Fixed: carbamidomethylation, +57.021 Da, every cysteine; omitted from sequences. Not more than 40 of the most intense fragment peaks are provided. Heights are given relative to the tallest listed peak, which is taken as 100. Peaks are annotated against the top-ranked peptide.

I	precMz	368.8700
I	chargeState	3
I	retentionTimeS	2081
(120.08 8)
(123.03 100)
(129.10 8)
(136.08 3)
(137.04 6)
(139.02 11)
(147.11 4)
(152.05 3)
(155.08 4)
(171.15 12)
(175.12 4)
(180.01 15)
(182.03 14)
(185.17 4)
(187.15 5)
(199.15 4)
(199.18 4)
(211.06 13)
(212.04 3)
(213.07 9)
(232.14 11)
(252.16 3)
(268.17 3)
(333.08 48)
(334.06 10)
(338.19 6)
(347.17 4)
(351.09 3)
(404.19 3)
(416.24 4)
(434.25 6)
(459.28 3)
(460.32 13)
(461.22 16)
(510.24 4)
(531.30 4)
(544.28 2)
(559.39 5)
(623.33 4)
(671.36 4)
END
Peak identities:
mz,ion
175.12,y1 +R
232.14,y2 +G
347.17,y3 +N(+0.98)
404.19,y4 +G
461.22,y5 +G
671.36,y7 +PL
434.25,b4
531.30,b5 +P
416.24,b4-H2O
120.08,F immonium
Possible identities:
#1 ASKFPLGGN(+0.98)GR, 0.98
Calculated monoisotopic mass: 1103.5724 Da
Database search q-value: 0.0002
Protein: Dihydrolipoyl dehydrogenase (lpdA, A0A1D2LH46)
Precursor neutral mass: 1103.588 Da

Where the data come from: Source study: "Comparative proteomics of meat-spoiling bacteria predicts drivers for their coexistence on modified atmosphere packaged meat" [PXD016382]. Sample details: material: bacterial cells; medium: meat simulation medium; time: exponential growth phase. Protease: trypsin. MS2 spectra: HCD, acquired on Q Exactive HF-X.